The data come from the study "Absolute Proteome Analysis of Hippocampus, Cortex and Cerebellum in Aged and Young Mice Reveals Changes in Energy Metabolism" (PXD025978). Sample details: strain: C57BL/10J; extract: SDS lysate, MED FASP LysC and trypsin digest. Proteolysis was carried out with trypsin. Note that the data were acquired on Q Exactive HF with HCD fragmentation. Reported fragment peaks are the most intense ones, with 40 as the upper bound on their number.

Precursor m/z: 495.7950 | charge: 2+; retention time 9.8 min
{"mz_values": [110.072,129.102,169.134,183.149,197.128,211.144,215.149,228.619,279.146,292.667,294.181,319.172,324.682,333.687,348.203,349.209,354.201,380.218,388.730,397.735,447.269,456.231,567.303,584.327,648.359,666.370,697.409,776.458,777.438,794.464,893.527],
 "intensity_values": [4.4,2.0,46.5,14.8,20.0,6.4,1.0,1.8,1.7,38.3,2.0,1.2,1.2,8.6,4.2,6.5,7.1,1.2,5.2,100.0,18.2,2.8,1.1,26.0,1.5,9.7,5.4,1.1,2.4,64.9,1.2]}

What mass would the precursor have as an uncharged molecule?
M = (m/z − 1.00728) × 2 = 989.575 Da.

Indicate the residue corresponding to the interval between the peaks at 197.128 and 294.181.
The observed gap, 97.053, agrees with the residue mass of proline (P), 97.053.

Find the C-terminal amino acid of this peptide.
K, lysine.

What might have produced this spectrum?
PVPIHGSRK
Reliability: 99%

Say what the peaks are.
447.269 [y4], 584.327 [y5], 292.667 [y5^2], 697.409 [y6], 349.209 [y6^2], 794.464 [y7], 397.735 [y7^2], 893.527 [y8], 197.128 [b2], 294.181 [b3], 129.102 [y1-18], 567.303 [y5-17], 776.458 [y7-18], 777.438 [y7-17], 388.730 [y7-18^2], 169.134 [a2], 183.149 [int PI-28], 211.144 [int PI], 348.203 [int PIH], 648.359 [int PIHGSR], 110.072 [H immonium]